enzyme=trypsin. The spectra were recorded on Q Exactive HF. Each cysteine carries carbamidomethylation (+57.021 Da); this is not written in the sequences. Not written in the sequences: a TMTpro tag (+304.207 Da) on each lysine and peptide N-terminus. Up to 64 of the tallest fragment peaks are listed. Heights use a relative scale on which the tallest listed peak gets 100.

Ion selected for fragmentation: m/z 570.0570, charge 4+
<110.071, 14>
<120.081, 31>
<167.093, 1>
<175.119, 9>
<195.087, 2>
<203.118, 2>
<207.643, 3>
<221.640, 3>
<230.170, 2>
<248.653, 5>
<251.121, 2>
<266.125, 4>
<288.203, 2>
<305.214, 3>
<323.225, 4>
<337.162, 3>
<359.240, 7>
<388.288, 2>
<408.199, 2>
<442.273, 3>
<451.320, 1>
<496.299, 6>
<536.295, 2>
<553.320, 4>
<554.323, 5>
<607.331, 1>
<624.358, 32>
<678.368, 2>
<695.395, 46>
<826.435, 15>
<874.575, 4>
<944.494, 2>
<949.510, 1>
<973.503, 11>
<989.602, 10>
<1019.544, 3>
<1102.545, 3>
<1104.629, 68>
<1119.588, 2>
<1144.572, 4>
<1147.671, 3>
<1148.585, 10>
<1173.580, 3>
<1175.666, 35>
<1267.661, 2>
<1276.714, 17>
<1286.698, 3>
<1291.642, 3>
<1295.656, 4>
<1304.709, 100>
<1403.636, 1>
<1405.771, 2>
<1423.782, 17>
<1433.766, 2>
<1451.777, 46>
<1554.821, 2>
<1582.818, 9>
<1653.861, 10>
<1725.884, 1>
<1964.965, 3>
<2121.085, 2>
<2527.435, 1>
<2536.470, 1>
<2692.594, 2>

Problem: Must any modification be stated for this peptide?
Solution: None.

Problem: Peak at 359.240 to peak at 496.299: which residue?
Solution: The gap comes to 137.059. The residue that fits is histidine (H), residue mass 137.059.

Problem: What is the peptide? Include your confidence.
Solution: HKDDAEFMAAGHALR [high, 99%]

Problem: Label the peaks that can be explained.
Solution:
* 110.07 = Imm-H
* 120.08 = Imm-F
* 167.09 = GH-CO internal
* 175.12 = y1+
* 195.09 = GH internal
* 221.64 = b1++
* 248.65 = y4++
* 266.13 = AGH internal
* 288.20 = y2+
* 305.21 = cleaved tag
* 337.16 = AAGH internal
* 359.24 = y3+
* 442.27 = b1+
* 496.30 = y4+
* 536.30 = y5-NH3+
* 553.32 = y5+
* 607.33 = y6-NH3+
* 624.36 = y6+
* 678.37 = y7-NH3+
* 695.40 = y7+
* 826.44 = y8+
* 874.58 = b2+
* 973.50 = y9+
* 989.60 = b3+
* 1102.55 = y10+
* 1104.63 = b4+
* 1147.67 = a5+
* 1173.58 = y11+
* 1175.67 = b5+
* 1276.71 = a6+
* 1286.70 = b6-H2O+
* 1304.71 = b6+
* 1403.64 = y13+
* 1423.78 = a7+
* 1433.77 = b7-H2O+
* 1451.78 = b7+
* 1554.82 = a8+
* 1582.82 = b8+
* 1653.86 = b9+